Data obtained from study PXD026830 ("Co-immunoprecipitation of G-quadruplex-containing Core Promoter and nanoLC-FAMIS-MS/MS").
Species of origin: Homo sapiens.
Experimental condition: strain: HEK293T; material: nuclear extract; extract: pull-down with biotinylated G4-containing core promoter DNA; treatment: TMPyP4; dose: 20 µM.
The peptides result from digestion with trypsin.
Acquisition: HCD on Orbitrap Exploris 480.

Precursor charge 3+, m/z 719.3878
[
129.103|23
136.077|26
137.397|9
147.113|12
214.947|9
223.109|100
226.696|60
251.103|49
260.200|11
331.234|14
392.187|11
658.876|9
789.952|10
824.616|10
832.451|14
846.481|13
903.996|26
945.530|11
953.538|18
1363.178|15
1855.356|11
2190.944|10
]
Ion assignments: 129.103 is y1-H2O | 136.077 is Y immonium | 147.113 is y1 | 223.109 is a2 | 251.103 is b2 | 260.200 is y2 | 331.234 is y3 | 658.876 is y12++ | 789.952 is y14++ | 832.451 is y8 | 846.481 is y15++ | 903.996 is y16++ | 945.530 is y9 | 953.538 is y17++
Peptide: SYVDLYVKDKLDETGVALK (almost certain)
Intensity explained: 71% | Backbone bonds with an ion: 10 of 18 | Source protein: DNA topoisomerase 2-beta (TOP2B, Q02880) | Location: 290-308 | Measured neutral mass: 2155.142 Da